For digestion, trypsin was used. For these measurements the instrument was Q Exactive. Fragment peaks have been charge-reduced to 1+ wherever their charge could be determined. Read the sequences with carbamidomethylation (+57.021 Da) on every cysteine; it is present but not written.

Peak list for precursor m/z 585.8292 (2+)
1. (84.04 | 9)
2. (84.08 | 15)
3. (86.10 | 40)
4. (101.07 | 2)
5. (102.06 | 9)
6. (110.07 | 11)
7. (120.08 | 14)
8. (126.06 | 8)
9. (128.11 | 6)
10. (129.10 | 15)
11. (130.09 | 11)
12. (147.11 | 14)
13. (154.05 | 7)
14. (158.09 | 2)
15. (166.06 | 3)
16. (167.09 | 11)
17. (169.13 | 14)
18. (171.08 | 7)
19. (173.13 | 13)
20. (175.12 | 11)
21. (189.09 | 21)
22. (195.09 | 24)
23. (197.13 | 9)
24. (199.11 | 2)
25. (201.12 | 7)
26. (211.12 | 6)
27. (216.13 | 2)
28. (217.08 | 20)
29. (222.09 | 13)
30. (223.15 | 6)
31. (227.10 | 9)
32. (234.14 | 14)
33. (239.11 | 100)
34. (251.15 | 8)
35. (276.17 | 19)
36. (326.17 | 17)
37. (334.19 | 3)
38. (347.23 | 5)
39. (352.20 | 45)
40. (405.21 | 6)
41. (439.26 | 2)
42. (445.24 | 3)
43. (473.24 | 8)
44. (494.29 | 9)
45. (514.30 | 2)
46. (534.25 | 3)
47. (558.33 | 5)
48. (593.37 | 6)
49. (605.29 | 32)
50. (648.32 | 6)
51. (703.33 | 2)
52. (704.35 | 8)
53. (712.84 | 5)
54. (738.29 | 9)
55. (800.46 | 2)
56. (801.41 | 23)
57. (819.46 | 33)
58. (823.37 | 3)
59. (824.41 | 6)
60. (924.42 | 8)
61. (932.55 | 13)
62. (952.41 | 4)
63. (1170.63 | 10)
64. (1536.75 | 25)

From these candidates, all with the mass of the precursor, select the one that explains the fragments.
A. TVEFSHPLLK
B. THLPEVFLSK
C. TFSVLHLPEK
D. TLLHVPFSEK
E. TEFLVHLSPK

B
Matches (b and y ions) = 2 for A, 9 for B, 1 for C, 1 for D and 1 for E.

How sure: 0.99
What each peak is:
| m/z | ion |
|---|---|
| 84.04 | immonium E-H2O |
| 84.08 | immonium K-NH3 |
| 86.10 | immonium L/I |
| 102.06 | immonium E |
| 110.07 | immonium H |
| 120.08 | immonium F |
| 129.10 | y1-H2O |
| 130.09 | y1-NH3 |
| 147.11 | y1 |
| 173.13 | int LS-CO |
| 199.11 | int PE-CO |
| 201.12 | int LS |
| 211.12 | a2 |
| 216.13 | y2-H2O |
| 223.15 | int HL-CO |
| 227.10 | int PE |
| 234.14 | y2 |
| 239.11 | b2 |
| 251.15 | int HL |
| 326.17 | int PEV |
| 334.19 | b3-H2O |
| 347.23 | y3 |
| 352.20 | b3 |
| 439.26 | int LPEV |
| 473.24 | int PEVF |
| 494.29 | y4 |
| 593.37 | y5 |
| 819.46 | y7 |
| 932.55 | y8 |